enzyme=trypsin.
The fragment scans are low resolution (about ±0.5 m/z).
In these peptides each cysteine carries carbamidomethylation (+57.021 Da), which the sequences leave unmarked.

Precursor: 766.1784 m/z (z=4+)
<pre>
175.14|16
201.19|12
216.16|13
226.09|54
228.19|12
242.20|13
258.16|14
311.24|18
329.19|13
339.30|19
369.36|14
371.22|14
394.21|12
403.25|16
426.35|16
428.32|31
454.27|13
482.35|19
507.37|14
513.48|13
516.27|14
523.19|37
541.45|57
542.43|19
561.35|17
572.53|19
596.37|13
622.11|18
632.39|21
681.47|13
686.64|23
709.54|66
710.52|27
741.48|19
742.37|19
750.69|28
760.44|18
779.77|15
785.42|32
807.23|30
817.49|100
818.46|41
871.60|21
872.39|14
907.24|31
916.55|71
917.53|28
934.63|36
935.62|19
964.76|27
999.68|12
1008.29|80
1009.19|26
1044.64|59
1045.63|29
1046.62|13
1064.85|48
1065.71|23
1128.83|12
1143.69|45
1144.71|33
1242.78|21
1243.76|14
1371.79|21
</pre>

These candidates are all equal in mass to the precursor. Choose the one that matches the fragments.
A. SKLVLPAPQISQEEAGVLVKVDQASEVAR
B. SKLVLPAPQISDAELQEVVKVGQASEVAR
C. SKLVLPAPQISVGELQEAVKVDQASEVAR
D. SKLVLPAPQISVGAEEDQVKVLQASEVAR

B, that is, SKLVLPAPQISDAELQEVVKVGQASEVAR.

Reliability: near certain
Peak identities: 175.14 y1, 216.16 b2, 228.19 y2-H2O, 311.24 b3-H2O, 329.19 b3, 428.32 b4, 513.48 a5, 541.45 b5, 542.43 b5 13C, 561.35 y5, 572.53 y11^2, 622.11 y12^2, 632.39 y6, 686.64 y13^2, 709.54 b7, 710.52 b7 13C, 741.48 y14-H2O^2, 750.69 y14^2, 760.44 y7, 785.42 y22^3, 807.23 y15^2, 817.49 y8, 818.46 y8 13C, 871.60 y16^2, 907.24 y17^2, 916.55 y9, 917.53 y9 13C, 934.63 b9, 935.62 b9 13C, 964.76 y18^2, 1008.29 y19^2, 1044.64 y10, 1045.63 y10 13C, 1064.85 y20^2, 1128.83 y21^2, 1143.69 y11, 1144.71 y11 13C, 1242.78 y12, 1243.76 y12 13C, 1371.79 y13